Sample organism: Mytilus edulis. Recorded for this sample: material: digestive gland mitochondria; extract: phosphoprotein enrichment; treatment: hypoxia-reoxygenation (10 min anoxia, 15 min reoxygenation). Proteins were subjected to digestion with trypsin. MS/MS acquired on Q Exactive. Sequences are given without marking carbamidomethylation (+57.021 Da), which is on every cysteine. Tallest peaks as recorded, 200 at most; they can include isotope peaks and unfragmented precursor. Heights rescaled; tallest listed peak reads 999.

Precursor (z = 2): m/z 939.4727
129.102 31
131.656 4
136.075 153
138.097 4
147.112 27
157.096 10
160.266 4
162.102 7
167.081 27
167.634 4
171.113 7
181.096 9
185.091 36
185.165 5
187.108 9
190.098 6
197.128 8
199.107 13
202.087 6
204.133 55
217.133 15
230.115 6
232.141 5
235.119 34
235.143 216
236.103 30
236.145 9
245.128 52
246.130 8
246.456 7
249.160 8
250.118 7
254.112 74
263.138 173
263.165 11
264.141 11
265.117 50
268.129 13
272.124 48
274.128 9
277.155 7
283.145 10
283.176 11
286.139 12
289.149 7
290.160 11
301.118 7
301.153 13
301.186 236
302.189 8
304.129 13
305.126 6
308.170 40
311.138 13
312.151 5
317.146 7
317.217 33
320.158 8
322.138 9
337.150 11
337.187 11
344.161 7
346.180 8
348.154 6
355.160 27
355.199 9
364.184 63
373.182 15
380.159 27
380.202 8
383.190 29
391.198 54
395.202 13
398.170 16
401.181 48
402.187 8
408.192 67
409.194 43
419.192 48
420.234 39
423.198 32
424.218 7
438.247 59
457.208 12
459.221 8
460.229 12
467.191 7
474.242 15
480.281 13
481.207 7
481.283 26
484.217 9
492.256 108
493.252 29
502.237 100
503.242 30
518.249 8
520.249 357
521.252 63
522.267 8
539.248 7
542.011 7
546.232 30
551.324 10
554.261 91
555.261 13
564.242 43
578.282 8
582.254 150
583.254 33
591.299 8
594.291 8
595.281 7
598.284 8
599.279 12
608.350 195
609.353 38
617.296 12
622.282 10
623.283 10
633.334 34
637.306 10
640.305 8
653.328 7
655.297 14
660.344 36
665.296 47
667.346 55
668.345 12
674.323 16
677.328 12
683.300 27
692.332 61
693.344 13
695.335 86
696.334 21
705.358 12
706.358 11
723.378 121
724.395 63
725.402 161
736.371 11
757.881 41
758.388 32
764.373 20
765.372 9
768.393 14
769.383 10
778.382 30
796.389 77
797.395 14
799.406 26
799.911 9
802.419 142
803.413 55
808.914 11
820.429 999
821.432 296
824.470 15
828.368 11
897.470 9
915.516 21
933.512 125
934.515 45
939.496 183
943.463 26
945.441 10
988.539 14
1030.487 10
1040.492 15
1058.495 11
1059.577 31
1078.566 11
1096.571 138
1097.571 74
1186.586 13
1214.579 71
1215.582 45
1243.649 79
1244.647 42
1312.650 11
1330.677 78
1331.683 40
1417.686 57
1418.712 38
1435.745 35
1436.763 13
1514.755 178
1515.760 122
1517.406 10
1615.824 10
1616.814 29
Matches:
1. VYTPSSFYIPN[+0.9840]GLHPGK, 99%
Mods: deamidation on N11
Molecular formula: C89H128N20O25
Share of listed intensity explained: 64%
Cleavages seen: 14 of 16
Protein: Galectin (MEDL_32237, A0A8S3SL29)
Order taken from the database: V1-Y2, P4-S5
Identified fragments:
ion	m/z
y1-H2O	129.102
imm. Y	136.075
y1	147.112
int PS-CO	157.096
int PS-H2O	167.081
int GL	171.113
int TP-H2O	181.096
int PS	185.091
y2-NH3	187.108
int TP	199.107
y2	204.133
int HP	235.119
a2	235.143
a2 isotope	236.145
b2-H2O	245.128
b2-H2O isotope	246.130
int YI-CO	249.160
int PSS-H2O	254.112
b2	263.138
b2 isotope	264.141
int YT	265.117
int TPS-H2O	268.129
int PSS	272.124
int YI	277.155
int FY-CO	283.145
y3-H2O	283.176
int TPS	286.139
y3	301.186
y3 isotope	302.189
int SSF-H2O	304.129
int GLH	308.170
int FY	311.138
int SSF	322.138
b3-H2O	346.180
b3	364.184
int SFY-H2O	380.159
int IPN[+0.9840]G	383.190
int SFY	398.170
int PSSF	419.192
y4-H2O	420.234
int N[+0.9840]GLH	423.198
int FYI	424.218
y4	438.247
int PN[+0.9840]GLH	520.249
int PN[+0.9840]GLH isotope	521.252
y5	551.324
int PSSFY	582.254
int PSSFY isotope	583.254
y6	608.350
y6 isotope	609.353
b6-H2O	617.296
int PSSFYI	695.335
int PSSFYI isotope	696.334
y7	723.378
y14^2	757.881
y14^2 isotope	758.388
y15-H2O^2	799.406
y15-H2O^2 isotope	799.911
y8	820.429
y8 isotope	821.432
y9	933.512
y9 isotope	934.515
b8	945.441
y10	1096.571
y10 isotope	1097.571
y11	1243.649
y11 isotope	1244.647
y12-H2O	1312.650
y12	1330.677
y12 isotope	1331.683
y14	1514.755
y14 isotope	1515.760
y15	1615.824